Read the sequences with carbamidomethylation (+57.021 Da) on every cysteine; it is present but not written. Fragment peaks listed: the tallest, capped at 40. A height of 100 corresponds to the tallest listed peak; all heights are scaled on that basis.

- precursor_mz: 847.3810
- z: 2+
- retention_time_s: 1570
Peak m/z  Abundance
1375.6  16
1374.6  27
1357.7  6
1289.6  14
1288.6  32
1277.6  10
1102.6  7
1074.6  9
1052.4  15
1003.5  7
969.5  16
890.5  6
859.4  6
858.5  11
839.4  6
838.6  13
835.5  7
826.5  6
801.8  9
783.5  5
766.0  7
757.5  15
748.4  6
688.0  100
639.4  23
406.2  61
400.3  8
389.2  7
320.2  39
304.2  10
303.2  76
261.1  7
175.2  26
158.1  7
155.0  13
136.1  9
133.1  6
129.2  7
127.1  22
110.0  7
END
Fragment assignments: y(1)-NH3 at 158.1; y(1) at 175.2; b(2)-NH3 at 303.2; b(2) at 320.2; b(3)-NH3 at 400.3; y(3) at 406.2; y(12)²⁺ at 639.4; y(13)²⁺ at 688.0; y(7) at 748.4; y(14)²⁺ at 766.0; y(8) at 835.5; precursor-H2O²⁺ at 838.6; b(7) at 859.4; b(9) at 1003.5; y(10) at 1052.4; a(10) at 1074.6; b(10) at 1102.6; y(12) at 1277.6; b(12) at 1288.6; b(12)+i at 1289.6; y(13)-NH3 at 1357.7; y(13) at 1374.6; y(13)+i at 1375.6
Leading candidate: YRPPQGCSGVADCAR
Match confidence: 99%
Chemical formula: C68H108N24O23S2 | Precursor error: +0.8 ppm | Intensity explained: 76% | Bond coverage: 10 of 14 | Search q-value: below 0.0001 | Taxon: Mus musculus | Neutral mass: 1692.747 Da

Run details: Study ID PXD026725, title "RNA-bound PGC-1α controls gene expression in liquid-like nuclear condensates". The sample analysed here came from Mus musculus. Proteolysis: trypsin. Fragment masses are of low resolution, good to about 0.5 m/z.